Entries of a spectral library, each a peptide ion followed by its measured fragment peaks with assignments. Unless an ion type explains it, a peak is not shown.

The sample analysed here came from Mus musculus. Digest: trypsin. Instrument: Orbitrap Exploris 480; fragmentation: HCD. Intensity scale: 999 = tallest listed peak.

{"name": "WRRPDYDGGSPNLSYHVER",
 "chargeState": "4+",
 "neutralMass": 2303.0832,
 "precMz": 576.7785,
 "productMz": [1173.505,1017.507,903.473,882.905,874.396,801.377,792.878,792.374,790.384,772.373,757.859,711.370,703.351,701.318,694.336,692.807,595.770,586.765,572.772,572.525,572.276,557.787,552.253,540.289,523.744,495.232,452.239,403.230,395.693,356.188,352.180,304.161,301.130,270.648,212.103,175.119,136.076,110.071],
 "rel": [31,42,103,45,30,114,203,167,492,29,64,61,391,999,43,45,861,260,94,71,43,73,165,446,35,374,36,295,54,322,78,94,40,281,150,177,300,261],
 "label": ["b10-NH3","y8","y7","b15 2+","b15-NH3 2+","b14 2+","b14-H2O 2+ 13C","b14-H2O 2+","y6","y6-H2O","b13 2+","b5","y5","b12 2+","b5-NH3","b12-NH3 2+","b10 2+","b10-H2O 2+","prec-NH3 4+ 13C","prec-NH3 4+","prec-H2O 4+","y9 2+","b9 2+","y4","b8 2+","b7 2+","y7 2+","y3","y6 2+","b5 2+","y5 2+","y2","internal YH","y4 2+","internal PN","y1","immonium Y","immonium H"]}
Posterior probability: 99%

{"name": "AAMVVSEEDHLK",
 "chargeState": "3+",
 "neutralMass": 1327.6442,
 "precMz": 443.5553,
 "productMz": [1055.545,956.467,938.463,857.398,839.392,770.373,752.353,641.325,623.316,519.269,512.285,478.739,469.731,429.204,397.256,382.138,302.154,274.122,260.197,253.093,251.151,231.116,217.082,203.121,203.086,199.145,189.087,187.108,175.090,171.149,159.113,147.113,143.082,130.086,129.103,115.087,110.071,104.053,102.055],
 "rel": [88,401,66,948,109,192,48,265,57,63,89,57,45,171,230,123,55,105,48,70,110,363,68,999,223,100,94,75,227,440,84,95,452,47,130,810,274,935,116],
 "label": ["y9","y8","y8-H2O","y7","y7-H2O","y6","y6-H2O","y5","y5-H2O","y9-H2O 2+","y4","y8 2+","y8-H2O 2+","y7 2+","y3","internal EDH","internal AMV","b3","y2","internal DH","internal HL","internal MV","internal SE","internal MV-CO","internal AM","internal VV","internal SE-CO","internal VS","internal AM-CO","internal VV-CO","internal VS-CO","y1","b2","y1-NH3","y1-H2O","a2","immonium H","immonium M","immonium E"]}
Posterior probability: 99%

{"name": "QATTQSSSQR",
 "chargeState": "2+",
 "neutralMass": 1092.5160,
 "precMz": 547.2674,
 "productMz": [965.467,894.429,793.379,692.332,675.311,564.273,538.261,512.241,477.240,390.205,283.142,183.077,182.092,175.117,172.109,101.071],
 "rel": [148,542,386,407,185,999,737,120,260,174,209,114,251,119,138,200],
 "label": ["y9","y8","y7","y6","y6-NH3","y5","prec-H2O 2+","b5-H2O","y4","y3","b3-H2O","b2-NH3","b2-H2O","y1","a2","a1"]}
Posterior probability: 99%